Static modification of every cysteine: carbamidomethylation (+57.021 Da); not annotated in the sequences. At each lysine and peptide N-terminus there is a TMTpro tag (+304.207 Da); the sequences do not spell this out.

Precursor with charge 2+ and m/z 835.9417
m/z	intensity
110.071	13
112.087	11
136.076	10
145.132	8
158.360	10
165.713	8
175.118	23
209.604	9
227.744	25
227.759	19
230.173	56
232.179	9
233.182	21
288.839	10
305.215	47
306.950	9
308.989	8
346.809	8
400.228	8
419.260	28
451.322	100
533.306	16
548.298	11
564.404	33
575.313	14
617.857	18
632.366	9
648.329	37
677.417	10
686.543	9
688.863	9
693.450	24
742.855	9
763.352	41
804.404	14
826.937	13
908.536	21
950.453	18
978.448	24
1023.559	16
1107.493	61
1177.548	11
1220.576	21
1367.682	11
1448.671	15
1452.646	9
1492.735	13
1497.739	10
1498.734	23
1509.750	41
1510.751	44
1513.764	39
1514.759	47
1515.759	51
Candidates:
  NNDDSGAEIK (confident)
Elemental formula: C57[13C]14H117N15[15N]4O26
Matched intensity: 42%
Bond coverage: 7 of 9
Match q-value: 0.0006
Residues the ladder does not order: S5-A7
Labelled peaks:
110.071	13	?
112.087	11	?
136.076	10	?
145.132	8	?
158.360	10	?
165.713	8	?
175.118	23	?
209.604	9	?
227.744	25	?
227.759	19	?
230.173	56	?
232.179	9	?
233.182	21	?
288.839	10	?
305.215	47	whole tag
306.950	9	?
308.989	8	?
346.809	8	?
400.228	8	?
419.260	28	b1
451.322	100	y1
533.306	16	b2
548.298	11	?
564.404	33	y2
575.313	14	?
617.857	18	?
632.366	9	?
648.329	37	b3
677.417	10	?
686.543	9	?
688.863	9	?
693.450	24	y3
742.855	9	?
763.352	41	b4
804.404	14	?
826.937	13	p-H2O^2
908.536	21	y6
950.453	18	a7
978.448	24	b7
1023.559	16	y7
1107.493	61	b8
1177.548	11	?
1220.576	21	b9
1367.682	11	?
1448.671	15	?
1452.646	9	?
1492.735	13	?
1497.739	10	?
1498.734	23	?
1509.750	41	?
1510.751	44	?
1513.764	39	?
1514.759	47	?
1515.759	51	?

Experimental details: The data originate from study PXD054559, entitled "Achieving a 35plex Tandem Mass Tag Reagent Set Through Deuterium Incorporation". The sample comes from Homo sapiens. Sample details: material: cells. Digestion of the proteins employed trypsin. The method of fragmentation was HCD.